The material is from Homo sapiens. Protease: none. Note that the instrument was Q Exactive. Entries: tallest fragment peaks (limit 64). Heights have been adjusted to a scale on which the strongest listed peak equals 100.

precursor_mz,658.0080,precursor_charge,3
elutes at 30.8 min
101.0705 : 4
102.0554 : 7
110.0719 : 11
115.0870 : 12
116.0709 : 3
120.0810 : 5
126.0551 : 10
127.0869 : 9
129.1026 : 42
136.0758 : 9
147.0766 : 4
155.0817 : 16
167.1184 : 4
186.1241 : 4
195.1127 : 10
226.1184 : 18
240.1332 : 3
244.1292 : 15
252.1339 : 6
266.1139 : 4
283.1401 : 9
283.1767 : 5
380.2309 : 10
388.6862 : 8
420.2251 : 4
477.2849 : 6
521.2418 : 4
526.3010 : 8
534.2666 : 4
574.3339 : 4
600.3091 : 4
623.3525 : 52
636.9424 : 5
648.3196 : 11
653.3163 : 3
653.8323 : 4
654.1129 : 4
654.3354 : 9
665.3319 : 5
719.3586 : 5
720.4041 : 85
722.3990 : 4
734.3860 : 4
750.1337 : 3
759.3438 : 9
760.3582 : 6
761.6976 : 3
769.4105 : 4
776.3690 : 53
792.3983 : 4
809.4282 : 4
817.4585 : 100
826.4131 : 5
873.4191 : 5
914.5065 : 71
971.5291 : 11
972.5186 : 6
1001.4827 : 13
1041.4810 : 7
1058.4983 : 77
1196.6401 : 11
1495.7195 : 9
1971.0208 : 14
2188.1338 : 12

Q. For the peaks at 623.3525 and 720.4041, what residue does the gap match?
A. The interval measures 97.0516 and matches proline (P), residue mass 97.0528.

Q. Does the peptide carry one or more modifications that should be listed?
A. No.

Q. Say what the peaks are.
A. y1 147.0766 | y2 244.1292 | y5 526.3010 | y6 623.3525 | y7 720.4041 | y8 817.4585 | y9 914.5065 | y10 971.5291 | y12 1196.6401 | b2 195.1127 | b4 420.2251 | b6 534.2666 | b8 776.3690 | b9 873.4191 | b10 1001.4827 | b11 1058.4983 | y2-H2O 226.1184 | y13-NH3++ 654.3354 | b8-NH3 759.3438 | b11-NH3 1041.4810 | a2 167.1184 | internal-GP-CO 127.0869 | internal-GP 155.0817 | internal-GK 186.1241 | internal-GPP 252.1339 | internal-PQG 283.1401 | internal-PGK 283.1767 | internal-PPGK 380.2309 | internal-PPPGK 477.2849 | internal-PPPPGK 574.3339 | immonium Q 101.0705

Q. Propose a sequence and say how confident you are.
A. PPPQGGNQPQGPPPPPGKPQ
Estimated probability: 99%

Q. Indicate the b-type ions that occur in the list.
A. b2, b4, b6, b8, b9, b10 and b11.

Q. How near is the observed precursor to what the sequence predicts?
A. Calculated m/z: 658.0060; error: +3.0 ppm.

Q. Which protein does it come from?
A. Basic salivary proline-rich protein 2 (PRB2, P02812), residues 60 to 79; number of other genes with the same peptide: 1.

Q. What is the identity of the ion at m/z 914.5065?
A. The peak at m/z 914.5065 belongs to y9, i.e. the last 9 residues (PPPPPGKPQ), charge 1+.